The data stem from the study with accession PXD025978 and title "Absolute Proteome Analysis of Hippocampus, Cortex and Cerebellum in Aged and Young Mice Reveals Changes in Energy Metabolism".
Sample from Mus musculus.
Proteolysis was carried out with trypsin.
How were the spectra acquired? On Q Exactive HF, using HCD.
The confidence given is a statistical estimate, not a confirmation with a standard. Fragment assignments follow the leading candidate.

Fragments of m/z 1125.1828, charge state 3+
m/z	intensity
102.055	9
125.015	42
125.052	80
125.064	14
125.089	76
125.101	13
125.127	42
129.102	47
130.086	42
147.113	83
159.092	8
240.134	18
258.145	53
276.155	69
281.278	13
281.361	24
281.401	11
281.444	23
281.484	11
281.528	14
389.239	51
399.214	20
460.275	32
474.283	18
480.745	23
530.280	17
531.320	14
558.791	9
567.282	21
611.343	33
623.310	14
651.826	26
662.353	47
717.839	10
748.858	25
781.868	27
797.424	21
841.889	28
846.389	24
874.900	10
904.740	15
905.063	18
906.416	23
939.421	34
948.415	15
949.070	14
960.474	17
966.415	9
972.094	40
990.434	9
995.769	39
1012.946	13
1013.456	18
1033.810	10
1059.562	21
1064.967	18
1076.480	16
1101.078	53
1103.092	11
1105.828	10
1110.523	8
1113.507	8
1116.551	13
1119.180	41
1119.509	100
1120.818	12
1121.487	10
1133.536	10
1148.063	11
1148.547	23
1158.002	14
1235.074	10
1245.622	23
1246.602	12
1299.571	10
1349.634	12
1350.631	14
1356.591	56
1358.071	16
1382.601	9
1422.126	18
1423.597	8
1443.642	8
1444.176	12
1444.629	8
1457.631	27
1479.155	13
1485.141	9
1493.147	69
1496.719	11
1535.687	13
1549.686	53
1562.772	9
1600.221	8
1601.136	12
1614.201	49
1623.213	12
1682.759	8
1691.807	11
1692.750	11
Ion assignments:
102.055  immonium E
129.102  y1-H2O
130.086  y1-NH3
147.113  y1
159.092  immonium W
258.145  y2-H2O
276.155  y2
389.239  y3
399.214  b6++
460.275  y4
474.283  b4
480.745  b7++
530.280  b8++
531.320  y5
558.791  b9++
567.282  y10++
611.343  b5
623.310  b10++
651.826  b11++
662.353  y6
748.858  y13++
781.868  b13++
797.424  b6
841.889  y15++
846.389  b14++
874.900  b15++
906.416  y8
939.421  b16++
960.474  b7
1012.946  b17++
1013.456  b17++ isotope
1059.562  b8
1064.967  y19++
1116.551  y10-NH3
1119.180  precursor-H2O+++
1119.509  precursor-NH3+++
1158.002  y21++
1245.622  b10
1349.634  y12
1350.631  y12 isotope
1356.591  b23++
1422.126  b24++
1457.631  b25++
1493.147  b26++
1496.719  y13
1549.686  b27++
1600.221  y28-H2O++
1614.201  b28++
1682.759  y15
Ranked matches: {"RAFVHWYVGEGMEEGEFSEAREDMAALEK": "confident"}
Molecular formula: C148H217N39O48S2
Theoretical neutral mass: 3372.5180 Da
Mass error: +2.6 ppm
Explained intensity: 61%
Cleavages seen: 21 of 28
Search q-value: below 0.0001
Precursor neutral mass: 3372.527 Da
Stretches of unproven order: R1-V4, M12-E13, S18-E19, A20-R21, E22-D23